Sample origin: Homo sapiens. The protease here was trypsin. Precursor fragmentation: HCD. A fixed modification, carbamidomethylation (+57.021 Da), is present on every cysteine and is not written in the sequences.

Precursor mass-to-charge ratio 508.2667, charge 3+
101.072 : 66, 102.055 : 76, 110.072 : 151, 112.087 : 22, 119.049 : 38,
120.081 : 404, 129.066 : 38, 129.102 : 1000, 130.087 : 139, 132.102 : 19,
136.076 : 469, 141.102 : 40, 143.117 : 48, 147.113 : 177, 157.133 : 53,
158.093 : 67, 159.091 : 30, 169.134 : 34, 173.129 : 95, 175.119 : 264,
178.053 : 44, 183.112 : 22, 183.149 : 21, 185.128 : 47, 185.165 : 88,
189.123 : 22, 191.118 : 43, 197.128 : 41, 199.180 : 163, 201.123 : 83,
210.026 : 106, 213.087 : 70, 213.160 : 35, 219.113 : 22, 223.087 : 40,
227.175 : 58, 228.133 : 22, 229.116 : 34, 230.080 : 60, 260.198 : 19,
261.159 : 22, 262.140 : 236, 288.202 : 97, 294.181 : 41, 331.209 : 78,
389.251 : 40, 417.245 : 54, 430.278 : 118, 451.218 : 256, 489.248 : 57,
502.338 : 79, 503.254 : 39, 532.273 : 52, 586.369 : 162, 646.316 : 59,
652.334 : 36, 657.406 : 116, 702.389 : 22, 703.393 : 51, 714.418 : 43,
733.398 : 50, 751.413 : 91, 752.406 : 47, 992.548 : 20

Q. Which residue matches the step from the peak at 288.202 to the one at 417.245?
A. Measured gap 129.043 versus residue mass 129.043: a match to glutamate (E).

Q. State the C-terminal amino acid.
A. That is arginine (R).

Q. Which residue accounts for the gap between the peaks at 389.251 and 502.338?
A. It works out to 113.087, which fits leucine or isoleucine (L/I) (residue mass 113.084).

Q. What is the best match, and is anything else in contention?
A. KFLIPDYNDEIR (near certain)

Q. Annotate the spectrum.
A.
102.055: imm. E
112.087: imm. R-NH3
120.081: imm. F
136.076: imm. Y
158.093: y1-NH3
175.119: y1
288.202: y2
389.251: b3
417.245: y3
502.338: b4
532.273: y4
646.316: y5
714.418: b6

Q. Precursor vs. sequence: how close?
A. Computed m/z 508.2682, giving -2.9 ppm error.

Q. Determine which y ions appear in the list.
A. y1, y2, y3, y4 and y5.